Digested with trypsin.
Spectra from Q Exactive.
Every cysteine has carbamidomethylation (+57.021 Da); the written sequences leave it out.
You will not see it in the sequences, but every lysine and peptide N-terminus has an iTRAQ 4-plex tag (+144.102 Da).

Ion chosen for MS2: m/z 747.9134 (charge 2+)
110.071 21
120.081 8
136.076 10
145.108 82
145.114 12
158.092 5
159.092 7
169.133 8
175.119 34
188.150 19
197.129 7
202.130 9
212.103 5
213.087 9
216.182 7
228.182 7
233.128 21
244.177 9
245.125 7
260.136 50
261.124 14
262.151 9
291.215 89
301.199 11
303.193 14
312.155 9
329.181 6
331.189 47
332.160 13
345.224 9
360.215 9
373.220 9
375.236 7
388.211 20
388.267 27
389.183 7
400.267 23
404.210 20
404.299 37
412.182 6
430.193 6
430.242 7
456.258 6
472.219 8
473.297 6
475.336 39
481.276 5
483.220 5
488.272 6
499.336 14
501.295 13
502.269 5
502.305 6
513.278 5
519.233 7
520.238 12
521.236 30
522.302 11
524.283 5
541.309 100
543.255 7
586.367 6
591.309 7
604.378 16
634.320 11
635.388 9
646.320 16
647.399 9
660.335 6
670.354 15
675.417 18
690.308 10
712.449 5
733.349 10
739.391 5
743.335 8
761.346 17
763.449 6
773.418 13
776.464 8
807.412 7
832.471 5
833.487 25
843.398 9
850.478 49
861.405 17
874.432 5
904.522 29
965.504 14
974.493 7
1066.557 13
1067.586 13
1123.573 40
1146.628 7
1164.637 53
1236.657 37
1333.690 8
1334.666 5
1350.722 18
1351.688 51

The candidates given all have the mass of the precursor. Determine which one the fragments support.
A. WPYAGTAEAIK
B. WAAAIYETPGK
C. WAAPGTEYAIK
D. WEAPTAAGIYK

Answer: A, WPYAGTAEAIK. Count the b and y ions that match: 12 for A, 3 for B, 5 for C and 3 for D.

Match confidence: 0.99
Labelled peaks:
ion	m/z
imm Y	136.076
tag ion	145.108
imm W	159.092
y1	291.215
a1	303.193
b1	331.189
int PYA	332.160
int PYAG	389.183
y2	404.299
y3	475.336
y4-H2O	586.367
b3	591.309
y4	604.378
y5	675.417
y6	776.464
y7	833.487
y8	904.522
y9	1067.586
y10-H2O	1146.628
y10	1164.637